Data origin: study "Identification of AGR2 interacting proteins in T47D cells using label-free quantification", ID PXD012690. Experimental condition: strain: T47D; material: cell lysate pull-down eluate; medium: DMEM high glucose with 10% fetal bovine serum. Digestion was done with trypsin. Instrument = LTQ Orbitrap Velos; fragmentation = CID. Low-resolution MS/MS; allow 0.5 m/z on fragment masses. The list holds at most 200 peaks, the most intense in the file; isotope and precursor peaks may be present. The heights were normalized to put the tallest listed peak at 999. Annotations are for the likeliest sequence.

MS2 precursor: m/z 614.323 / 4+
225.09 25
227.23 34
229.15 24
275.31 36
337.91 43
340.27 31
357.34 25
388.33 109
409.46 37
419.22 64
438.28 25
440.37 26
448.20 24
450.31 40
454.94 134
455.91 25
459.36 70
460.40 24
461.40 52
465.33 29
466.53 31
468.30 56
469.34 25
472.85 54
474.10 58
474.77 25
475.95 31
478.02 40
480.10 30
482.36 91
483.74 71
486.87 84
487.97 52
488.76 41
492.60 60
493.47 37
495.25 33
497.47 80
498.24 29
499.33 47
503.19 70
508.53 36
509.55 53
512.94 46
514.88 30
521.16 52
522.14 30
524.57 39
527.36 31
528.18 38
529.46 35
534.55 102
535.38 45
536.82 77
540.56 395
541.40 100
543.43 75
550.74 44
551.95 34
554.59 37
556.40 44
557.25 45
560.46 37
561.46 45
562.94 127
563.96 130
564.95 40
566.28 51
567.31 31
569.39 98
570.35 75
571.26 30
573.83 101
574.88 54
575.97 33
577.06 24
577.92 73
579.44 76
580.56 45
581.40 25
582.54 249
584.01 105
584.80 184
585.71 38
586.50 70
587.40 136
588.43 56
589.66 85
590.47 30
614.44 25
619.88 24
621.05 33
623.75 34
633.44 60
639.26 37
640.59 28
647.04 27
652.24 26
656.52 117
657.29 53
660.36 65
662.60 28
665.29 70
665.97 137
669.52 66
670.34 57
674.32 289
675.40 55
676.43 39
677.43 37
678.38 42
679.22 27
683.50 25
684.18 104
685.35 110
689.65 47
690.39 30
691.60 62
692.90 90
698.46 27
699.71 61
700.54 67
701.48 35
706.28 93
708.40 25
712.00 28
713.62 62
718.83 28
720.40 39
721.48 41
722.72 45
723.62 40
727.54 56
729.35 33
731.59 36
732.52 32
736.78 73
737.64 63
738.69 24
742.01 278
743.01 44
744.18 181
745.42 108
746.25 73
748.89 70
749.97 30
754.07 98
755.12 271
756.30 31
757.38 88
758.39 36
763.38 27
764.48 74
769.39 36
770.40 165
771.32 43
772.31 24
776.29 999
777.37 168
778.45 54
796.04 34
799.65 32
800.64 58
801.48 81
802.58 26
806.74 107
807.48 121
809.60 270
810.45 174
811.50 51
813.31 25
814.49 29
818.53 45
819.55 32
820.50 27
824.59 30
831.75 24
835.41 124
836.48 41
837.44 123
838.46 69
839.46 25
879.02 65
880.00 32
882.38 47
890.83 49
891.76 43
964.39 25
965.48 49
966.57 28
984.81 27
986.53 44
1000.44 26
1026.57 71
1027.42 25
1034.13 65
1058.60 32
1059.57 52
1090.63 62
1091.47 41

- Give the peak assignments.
  388.33 (y3); 587.40 (y5); 674.32 (y6); 837.44 (y7); 965.48 (y8); 685.35 (y11^2); 742.01 (y12^2); 706.28 (y17^3); 776.29 (y19^3); 835.41 (b7); 486.87 (b8^2); 497.47 (b12^3); 809.60 (b13^2); 569.39 (y5-18); 807.48 (a7); 588.43 (y5 M+1); 675.40 (y6 M+1); 836.48 (b7 M+1); 838.46 (y7 M+1); 966.57 (y8 M+1)

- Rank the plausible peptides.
  KPLM[+15.9949]VIHHLEDC[+57.0215]QYSQALKK
Conf.: 99%

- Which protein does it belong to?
  Anterior gradient protein 3 (AGR3, Q8TD06), residues 60 to 79.

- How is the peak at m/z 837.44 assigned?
  The ion observed at m/z 837.44 is y7. It represents the last 7 residues (YSQALKK), charge 1+.

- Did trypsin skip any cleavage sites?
  1 missed: after K19.